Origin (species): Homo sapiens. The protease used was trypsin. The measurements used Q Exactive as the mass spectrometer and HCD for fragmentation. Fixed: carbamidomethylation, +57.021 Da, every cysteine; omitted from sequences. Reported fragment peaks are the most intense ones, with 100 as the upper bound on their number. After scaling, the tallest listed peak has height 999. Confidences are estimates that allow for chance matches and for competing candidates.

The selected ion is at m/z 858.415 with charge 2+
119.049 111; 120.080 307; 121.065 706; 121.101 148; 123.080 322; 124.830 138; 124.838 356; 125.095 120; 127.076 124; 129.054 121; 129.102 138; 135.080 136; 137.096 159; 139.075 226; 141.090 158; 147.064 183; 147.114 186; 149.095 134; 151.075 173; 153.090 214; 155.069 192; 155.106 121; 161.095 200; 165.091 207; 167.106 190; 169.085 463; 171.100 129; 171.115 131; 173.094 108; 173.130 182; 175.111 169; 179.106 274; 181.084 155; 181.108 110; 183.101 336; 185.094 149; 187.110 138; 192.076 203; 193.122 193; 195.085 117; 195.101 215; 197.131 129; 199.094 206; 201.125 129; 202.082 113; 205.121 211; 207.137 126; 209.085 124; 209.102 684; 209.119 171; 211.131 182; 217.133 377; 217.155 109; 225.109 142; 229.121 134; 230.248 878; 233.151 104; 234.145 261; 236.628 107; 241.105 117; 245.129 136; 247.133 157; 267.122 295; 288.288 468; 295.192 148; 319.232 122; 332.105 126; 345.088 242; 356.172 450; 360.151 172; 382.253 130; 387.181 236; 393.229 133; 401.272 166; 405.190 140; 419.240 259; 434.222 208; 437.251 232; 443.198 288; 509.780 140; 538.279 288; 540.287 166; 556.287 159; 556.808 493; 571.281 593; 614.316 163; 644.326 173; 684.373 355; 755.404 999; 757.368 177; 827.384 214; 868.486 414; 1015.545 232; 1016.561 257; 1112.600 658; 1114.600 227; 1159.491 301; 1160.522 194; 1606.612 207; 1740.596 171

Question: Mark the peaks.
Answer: {"y1 +K": 147.114, "y2 +S": 234.145, "y4 +AE": 434.222, "y5 +H": 571.281, "y6 +I": 684.373, "y7 +A": 755.404, "y8 +I": 868.486, "y9 +F": 1015.545, "y10 +P": 1112.600, "y10++": 556.808, "y11++ +D": 614.316, "b2 +SN": 202.082, "b4 +SA": 360.151, "y1-H2O": 129.102, "Imm-F": 120.080}

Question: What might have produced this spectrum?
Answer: SNSAEDPFIAIHAESK - 0.99